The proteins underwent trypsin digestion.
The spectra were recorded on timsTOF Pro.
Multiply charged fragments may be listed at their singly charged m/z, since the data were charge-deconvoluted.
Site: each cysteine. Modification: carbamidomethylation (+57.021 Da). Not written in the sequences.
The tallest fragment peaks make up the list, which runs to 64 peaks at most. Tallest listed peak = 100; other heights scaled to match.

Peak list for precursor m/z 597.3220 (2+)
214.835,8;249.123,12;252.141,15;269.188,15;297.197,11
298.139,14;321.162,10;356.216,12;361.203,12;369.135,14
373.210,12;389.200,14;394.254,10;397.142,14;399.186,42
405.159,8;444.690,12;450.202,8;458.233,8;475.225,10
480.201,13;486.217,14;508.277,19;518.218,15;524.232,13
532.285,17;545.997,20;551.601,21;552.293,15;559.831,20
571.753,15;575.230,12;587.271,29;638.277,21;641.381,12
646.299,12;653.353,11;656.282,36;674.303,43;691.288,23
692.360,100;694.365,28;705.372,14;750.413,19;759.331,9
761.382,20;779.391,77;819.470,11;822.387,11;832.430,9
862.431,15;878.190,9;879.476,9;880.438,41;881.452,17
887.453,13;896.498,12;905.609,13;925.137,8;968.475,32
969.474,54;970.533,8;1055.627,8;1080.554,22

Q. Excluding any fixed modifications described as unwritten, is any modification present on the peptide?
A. No, none to report.

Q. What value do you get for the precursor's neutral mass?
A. From (m/z − 1.00728) × 2 we get 1192.629 Da.

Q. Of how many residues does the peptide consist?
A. 11 amino acid residues.

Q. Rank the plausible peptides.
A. ILSTSPSDVFK 99%

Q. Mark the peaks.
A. y(6) (692.360) | y(7) (779.391) | internal PSDV (399.186) | y(8) (880.438) | y(10) (1080.554) | y(7)-18 (761.382) | y(4) (508.277) | y(8)-18 (862.431) | internal LSTS (389.200)

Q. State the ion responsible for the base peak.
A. The signal at m/z 692.360 corresponds to y(6), namely the last 6 residues (PSDVFK), charge 1+.

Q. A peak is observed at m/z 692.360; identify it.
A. The annotation at m/z 692.360 is y(6), which stands for the last 6 residues (PSDVFK), charge 1+.

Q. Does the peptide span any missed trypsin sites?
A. None.